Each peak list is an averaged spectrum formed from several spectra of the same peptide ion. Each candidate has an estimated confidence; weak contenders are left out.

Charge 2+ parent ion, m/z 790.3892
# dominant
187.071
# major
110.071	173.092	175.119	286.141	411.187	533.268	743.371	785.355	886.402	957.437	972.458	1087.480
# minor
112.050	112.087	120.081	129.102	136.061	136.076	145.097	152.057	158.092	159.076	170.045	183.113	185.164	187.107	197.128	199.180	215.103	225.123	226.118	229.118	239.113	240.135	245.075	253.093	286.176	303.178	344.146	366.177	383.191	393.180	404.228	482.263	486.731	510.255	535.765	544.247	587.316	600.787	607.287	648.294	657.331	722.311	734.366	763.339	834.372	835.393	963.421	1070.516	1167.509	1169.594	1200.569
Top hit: E[Glu->pyro-Glu]IGEVLATHDETQR
Estimated probability: 0.99
Mods: cyclisation to pyroglutamate on E1
Elemental formula: C66H106N20O25
Calculated monoisotopic mass: 1578.7638 Da
Intensity explained: 43%
Backbone bonds with an ion: 11 of 13
Taxon: Escherichia coli
Order not fixed by the main ion series: E1-I2, G3-E4
Peak annotations: y1 (175.12) | b4 (411.19) | y8 (957.44) | immonium H (110.07) | y7 (886.40) | y4 (533.27) | y6 (785.36) | GEV internal (286.14) | b5 (510.26) | y9 (1070.52) | y5 (648.29) | LAT internal (286.18) | y1-NH3 (158.09) | y2 (303.18) | y3 (404.23) | a2 (197.13) | a4 (383.19) | b4-H2O (393.18) | a5 (482.26) | y9^2+ (535.77) | immonium R-NH3 (112.09) | y10 (1169.59) | b2 (225.12)

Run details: Origin (species): Escherichia coli. Ion dissociation was performed by HCD.